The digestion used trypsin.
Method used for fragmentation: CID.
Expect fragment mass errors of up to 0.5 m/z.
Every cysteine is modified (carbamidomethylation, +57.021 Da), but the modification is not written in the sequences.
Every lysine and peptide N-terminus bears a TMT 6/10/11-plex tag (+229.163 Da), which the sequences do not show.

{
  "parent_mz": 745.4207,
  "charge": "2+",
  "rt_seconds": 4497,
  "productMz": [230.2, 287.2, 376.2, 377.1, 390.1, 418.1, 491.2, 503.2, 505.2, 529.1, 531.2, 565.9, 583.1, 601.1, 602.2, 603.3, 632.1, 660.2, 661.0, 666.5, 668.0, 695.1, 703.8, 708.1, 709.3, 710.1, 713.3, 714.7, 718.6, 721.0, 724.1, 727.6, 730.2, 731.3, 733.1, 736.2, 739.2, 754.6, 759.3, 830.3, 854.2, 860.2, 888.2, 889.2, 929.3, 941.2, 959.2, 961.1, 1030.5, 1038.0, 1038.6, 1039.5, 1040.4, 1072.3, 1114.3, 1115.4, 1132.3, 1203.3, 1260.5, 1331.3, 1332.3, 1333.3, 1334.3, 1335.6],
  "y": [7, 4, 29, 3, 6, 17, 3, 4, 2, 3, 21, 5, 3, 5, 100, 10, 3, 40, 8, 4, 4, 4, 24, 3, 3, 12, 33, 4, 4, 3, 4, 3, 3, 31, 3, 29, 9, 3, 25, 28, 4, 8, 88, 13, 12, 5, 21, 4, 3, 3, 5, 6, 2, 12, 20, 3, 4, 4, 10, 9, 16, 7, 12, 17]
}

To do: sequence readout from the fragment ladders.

The precursor, m/z 745.4207 with charge state 2+, has neutral mass 1488.827 Da.

y series, read from the C-terminus, starting from water plus a proton (19.018):
y1 376.2: +357.2 = K(+229.16)
y2 505.2: +129.0 = E
y3 602.2: +97.0 = P
y4 731.3: +129.1 = E
y5 830.3: +99.0 = V
y6 959.2: +128.9 = E
y7 1072.3: +113.1 = L/I
Spacing between the final y ion and MH+: 417.5 = a gap that could be G + M, or S + T, after taking off the terminal +229.16

From a start of one proton (1.007), the b ions read from the N-terminal end:
b1 287.2: +286.2 = G with the terminal +229.16
b2 418.1: +130.9 = M
b3 531.2: +113.1 = L/I
b4 660.2: +129.0 = E
b5 759.3: +99.1 = V
b6 888.2: +128.9 = E
b8 1114.3: +226.1 = a gap that could be E + P, or L/I + L/I
The whole peptide (MH+ - H2O) lies 357.5 above the last b ion, matching K(+229.16)

So the match is GMIEVEPEK, and its mass works out to 1488.826 Da. The masses do not tell L from I, so that choice is not read from the ladders.

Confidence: 99%
Fragment annotation:
| m/z | ion |
|---|---|
| 602.2 | y3 |
| 888.2 | b6 |
| 660.2 | b4 |
| 731.3 | y4 |
| 376.2 | y1 |
| 736.2 | p-H2O^2+ |
| 830.3 | y5 |
| 759.3 | b5 |
| 531.2 | b3 |
| 959.2 | y6 |
| 1114.3 | b8 |
| 418.1 | b2 |
| 889.2 | b6 M+1 |
| 1072.3 | y7 |
| 603.3 | y3 M+1 |
| 860.2 | a6 |
| 661.0 | b4 M+1 |
| 390.1 | a2 |
| 287.2 | b1 |
| 503.2 | a3 |
| 1115.4 | b8 M+1 |
| 377.1 | y1 M+1 |
| 505.2 | y2 |